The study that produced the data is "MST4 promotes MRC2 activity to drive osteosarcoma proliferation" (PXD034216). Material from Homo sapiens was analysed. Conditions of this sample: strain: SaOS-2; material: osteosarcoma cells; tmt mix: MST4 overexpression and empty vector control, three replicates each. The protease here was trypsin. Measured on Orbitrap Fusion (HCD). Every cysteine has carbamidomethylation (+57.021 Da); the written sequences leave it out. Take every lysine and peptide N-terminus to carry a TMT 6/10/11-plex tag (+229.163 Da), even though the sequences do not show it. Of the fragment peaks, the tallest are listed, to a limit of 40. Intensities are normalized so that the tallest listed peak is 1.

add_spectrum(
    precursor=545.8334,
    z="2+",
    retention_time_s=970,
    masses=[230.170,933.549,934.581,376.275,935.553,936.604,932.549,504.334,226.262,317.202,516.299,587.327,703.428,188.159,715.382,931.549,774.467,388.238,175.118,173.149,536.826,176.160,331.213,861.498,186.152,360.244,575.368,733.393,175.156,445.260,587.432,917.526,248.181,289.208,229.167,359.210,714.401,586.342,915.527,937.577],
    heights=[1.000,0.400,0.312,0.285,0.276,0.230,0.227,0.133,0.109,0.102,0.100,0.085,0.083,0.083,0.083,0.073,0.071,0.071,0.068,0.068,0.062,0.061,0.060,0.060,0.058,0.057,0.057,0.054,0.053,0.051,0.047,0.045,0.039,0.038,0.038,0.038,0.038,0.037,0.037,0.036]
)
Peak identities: tag ion = 230.170, a1+ = 289.208, b1+ = 317.202, a2+ = 360.244, y1+ = 376.275, b2+ = 388.238, b3+ = 445.260, y2+ = 504.334, b4+ = 516.299, precursor-H2O++ = 536.826, y3+ = 575.368, y5+ = 703.428, y6+ = 774.467
Assignment: SAGAAQK [high]
Elemental formula: C41[13C]8H85N11[15N]2O14 | Mass error: -2.3 ppm | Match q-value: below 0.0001 | Species: Homo sapiens | Neutral mass: 1089.652 Da | Residues the ladder does not order: none